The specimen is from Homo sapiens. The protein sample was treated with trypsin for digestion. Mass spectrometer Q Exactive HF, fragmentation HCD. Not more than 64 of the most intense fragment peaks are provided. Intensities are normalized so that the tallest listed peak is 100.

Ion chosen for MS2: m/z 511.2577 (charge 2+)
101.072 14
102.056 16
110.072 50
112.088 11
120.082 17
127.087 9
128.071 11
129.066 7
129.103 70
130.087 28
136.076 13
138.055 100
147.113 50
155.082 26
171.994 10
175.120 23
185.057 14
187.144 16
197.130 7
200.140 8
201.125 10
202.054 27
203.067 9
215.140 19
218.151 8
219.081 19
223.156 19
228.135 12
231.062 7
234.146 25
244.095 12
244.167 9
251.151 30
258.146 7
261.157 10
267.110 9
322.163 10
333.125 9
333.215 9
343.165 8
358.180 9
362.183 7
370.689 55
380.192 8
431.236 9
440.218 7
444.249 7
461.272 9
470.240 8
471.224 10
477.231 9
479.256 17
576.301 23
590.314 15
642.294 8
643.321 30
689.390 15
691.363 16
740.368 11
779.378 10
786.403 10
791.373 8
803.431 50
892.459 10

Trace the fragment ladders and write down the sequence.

A precursor at m/z 511.2577 with charge 2+ means a neutral mass of 1020.501 Da.

y series, reading in from the C-terminus, initial value water plus a proton (19.018):
y1 147.113: +128.095 = K
y2 234.146: +87.033 = S
y3 333.215: +99.069 = V
y4 461.272: +128.057 = Q
y5 576.301: +115.029 = D
y6 689.390: +113.089 = L/I
y7 803.431: +114.041 = N
From the final y ion to the full peptide (MH+): 218.08 = a mass that would fit A + M(+15.99), or M + S

The b series is read from the N-terminus and starts from a proton (1.007):
b2 219.081: +218.074 = a mass that would fit A + M(+15.99), or M + S
b3 333.125: +114.044 = N

What the steps support is [gap 218.074]NLDQVSK; they leave the rest open. Mass does not tell L from I, so L stands for either.

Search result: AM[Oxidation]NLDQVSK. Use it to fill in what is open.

218.074 = AM[Oxidation] (calculated 218.073)
The peptide's calculated mass is 1020.491 Da.

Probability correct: 99%
Fragment ions: 101.07: imm(Q); 129.10: y1-H2O; 130.09: y1-NH3; 147.11: y1; 155.08: b2-CH4SO; 219.08: b2; 234.15: y2; 333.13: b3; 333.22: y3; 343.17: int. NLD; 444.25: y4-NH3; 461.27: y4; 471.22: int. NLDQ; 479.26: precursor-CH4SO++; 576.30: y5; 689.39: y6; 786.40: y7-NH3; 803.43: y7